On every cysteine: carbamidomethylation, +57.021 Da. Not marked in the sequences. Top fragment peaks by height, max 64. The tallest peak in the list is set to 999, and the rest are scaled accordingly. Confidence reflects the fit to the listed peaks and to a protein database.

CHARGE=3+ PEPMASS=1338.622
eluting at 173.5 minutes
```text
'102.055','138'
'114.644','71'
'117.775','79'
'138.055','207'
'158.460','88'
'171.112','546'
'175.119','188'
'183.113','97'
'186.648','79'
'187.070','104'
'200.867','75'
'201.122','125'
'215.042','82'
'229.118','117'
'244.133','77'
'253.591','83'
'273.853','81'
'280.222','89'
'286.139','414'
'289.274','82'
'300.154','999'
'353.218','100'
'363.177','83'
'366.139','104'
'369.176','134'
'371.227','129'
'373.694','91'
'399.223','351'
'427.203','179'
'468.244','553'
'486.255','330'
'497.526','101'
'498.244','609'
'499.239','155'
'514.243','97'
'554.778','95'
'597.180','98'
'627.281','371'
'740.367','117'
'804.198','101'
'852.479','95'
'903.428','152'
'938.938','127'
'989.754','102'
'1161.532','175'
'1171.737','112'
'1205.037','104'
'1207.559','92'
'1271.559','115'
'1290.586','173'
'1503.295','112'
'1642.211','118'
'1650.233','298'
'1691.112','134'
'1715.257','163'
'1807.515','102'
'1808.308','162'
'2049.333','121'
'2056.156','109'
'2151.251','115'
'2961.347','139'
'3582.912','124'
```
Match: LGEVSVESENYVQAVEEFQSCLNLQEQ(+0.98)YLEAHDR
Certainty: fair, 65%
Also possible: LGEVSVESENYVQAVEEFQSCLN(+0.98)LQEQYLEAHDR - speculative, 15%; LGEVSVESENYVQAVEEFQSCLNLQ(+0.98)EQYLEAHDR - speculative, 5%; anything else - speculative, 15%
Protein's organism: Homo sapiens | Precursor neutral mass: 4012.844 Da
Matched peaks, taking the likeliest candidate:
- 102.06: immonium E
- 171.11: b_2
- 175.12: y_1
- 187.07: internal GE
- 201.12: internal EV-CO
- 229.12: internal EV
- 286.14: internal GEV
- 300.15: b_3
- 371.23: a_4
- 399.22: b_4
- 427.20: y_3
- 468.24: b_5-H2O
- 486.26: b_5
- 498.24: y_4
- 627.28: y_5
- 740.37: y_6
- 903.43: y_7
- 1271.56: y_10-H2O
- 1290.59: y_21(2+)
- 1642.21: y_27-NH3(2+)
- 1715.26: y_28(2+)
- 1808.31: y_30(2+)

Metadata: Derived from Homo sapiens. Recorded for this sample: method: strong cation exchange fractionation; extract: strong cation exchange peptide fraction; fraction: SCX fraction 2. Enzymatic digestion was performed using trypsin. The peptide ions were fragmented by HCD.